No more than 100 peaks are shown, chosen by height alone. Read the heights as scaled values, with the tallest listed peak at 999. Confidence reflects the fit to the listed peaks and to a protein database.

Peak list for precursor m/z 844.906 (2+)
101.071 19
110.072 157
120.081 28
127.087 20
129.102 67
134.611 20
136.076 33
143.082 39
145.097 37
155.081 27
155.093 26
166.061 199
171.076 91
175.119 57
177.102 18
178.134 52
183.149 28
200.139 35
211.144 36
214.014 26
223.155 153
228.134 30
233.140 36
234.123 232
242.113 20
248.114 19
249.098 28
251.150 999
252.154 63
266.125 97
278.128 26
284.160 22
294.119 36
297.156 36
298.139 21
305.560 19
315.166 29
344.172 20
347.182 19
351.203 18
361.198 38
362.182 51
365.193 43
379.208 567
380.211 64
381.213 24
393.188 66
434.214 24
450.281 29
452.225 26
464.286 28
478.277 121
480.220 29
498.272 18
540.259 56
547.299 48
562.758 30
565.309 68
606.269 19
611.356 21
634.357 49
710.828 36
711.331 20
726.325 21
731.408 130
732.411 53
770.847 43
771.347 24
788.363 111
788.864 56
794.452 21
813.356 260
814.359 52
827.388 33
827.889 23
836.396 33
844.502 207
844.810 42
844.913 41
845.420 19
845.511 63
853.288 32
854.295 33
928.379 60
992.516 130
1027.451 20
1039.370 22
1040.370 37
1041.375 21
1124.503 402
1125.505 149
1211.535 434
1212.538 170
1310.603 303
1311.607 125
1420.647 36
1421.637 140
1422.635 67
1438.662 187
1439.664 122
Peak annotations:
175.12 y1 +R
278.13 y2 +C
540.26 y4 +YV
726.33 y6 +GE
813.36 y7 +S
928.38 y8 +D
1027.45 y9 +V
1124.50 y10 +P
562.76 y10²⁺
1211.54 y11 +S
606.27 y11²⁺
1310.60 y12 +V
1438.66 y13 +Q
788.36 y14²⁺ +H
251.15 b2 +LH
379.21 b3 +Q
478.28 b4 +V
565.31 b5 +S
1420.65 y13-H2O
1421.64 y13-NH3
710.83 y13-H2O²⁺
233.14 b2-H2O
361.20 b3-H2O
362.18 b3-NH3
547.30 b5-H2O
223.16 a2
450.28 a4
836.40 precursor-NH3²⁺
200.14 int(QV-CO)
228.13 int(QV)
266.13 int(HQ)
284.16 int(VSP)
297.16 int(QVS-H2O)
315.17 int(QVS)
365.19 int(HQV)
452.23 int(HQVS)
101.07 Q immonium
110.07 H immonium
136.08 Y immonium
252.15 b2 isotope
380.21 b3 isotope
381.21 b3 2nd isotope
711.33 y13-H2O²⁺ isotope
788.86 y14²⁺ isotope
814.36 y7 isotope
1125.51 y10 isotope
1212.54 y11 isotope
1311.61 y12 isotope
1422.64 y13-NH3 isotope
1439.66 y13 isotope
Top candidate: LHQVSPVDSGEYVCR
Match confidence: secure, 99%
Could also be: n/a
Molecular formula: C72H113N21O24S
Bond coverage: 12 of 14
Taxon: Mus musculus
Neutral mass: 1687.797 Da

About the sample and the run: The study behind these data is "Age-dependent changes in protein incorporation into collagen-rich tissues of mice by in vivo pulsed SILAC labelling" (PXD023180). The analysed material came from Mus musculus. Sample details: treatment: pulsed SILAC heavy lysine diet. The proteins underwent trypsin digestion. Fragment ions were generated by HCD.